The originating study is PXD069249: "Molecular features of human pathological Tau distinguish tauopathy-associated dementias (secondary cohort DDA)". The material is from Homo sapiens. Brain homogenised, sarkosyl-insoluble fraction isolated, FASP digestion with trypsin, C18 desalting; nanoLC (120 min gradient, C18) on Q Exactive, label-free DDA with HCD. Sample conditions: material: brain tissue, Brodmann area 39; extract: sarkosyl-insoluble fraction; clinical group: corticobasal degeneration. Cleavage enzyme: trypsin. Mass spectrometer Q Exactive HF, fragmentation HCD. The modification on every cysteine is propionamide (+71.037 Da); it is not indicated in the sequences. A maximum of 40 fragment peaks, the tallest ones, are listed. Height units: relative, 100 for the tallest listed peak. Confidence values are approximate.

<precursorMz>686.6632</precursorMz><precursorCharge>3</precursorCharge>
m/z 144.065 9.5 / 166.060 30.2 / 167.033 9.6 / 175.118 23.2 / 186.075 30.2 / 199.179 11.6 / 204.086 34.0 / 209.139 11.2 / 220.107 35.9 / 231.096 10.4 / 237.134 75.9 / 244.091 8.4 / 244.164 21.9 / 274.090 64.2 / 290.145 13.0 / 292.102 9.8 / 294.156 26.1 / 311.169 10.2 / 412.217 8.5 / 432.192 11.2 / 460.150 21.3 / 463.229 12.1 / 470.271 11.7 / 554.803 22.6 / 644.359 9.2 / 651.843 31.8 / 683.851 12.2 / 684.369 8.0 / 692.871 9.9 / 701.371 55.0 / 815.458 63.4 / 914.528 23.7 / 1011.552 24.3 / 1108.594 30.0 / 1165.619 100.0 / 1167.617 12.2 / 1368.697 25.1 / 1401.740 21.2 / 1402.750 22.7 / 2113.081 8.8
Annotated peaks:
mz,ion
175.118,y1 +R
470.271,y4 +PTP
1011.552,y9
1108.594,y10 +P
554.803,y10^2
1165.619,y11 +G
651.843,y12^2 +H
237.134,b2 +VH
294.156,b3 +G
209.139,a2
144.065,HexNAc fragment
186.075,HexNAc-H2O
204.086,HexNAc
274.090,NeuAc-H2O
292.102,NeuAc
701.371,Y0^2
1401.740,Y0
231.096,internal TE
1402.750,Y0 13C
Leading candidate: VHGPPTETLPTPR with O-linked sugar of composition HexNAc1Hex1NeuAc1 (+656.228 Da) (unlocalised)
Posterior probability: 90%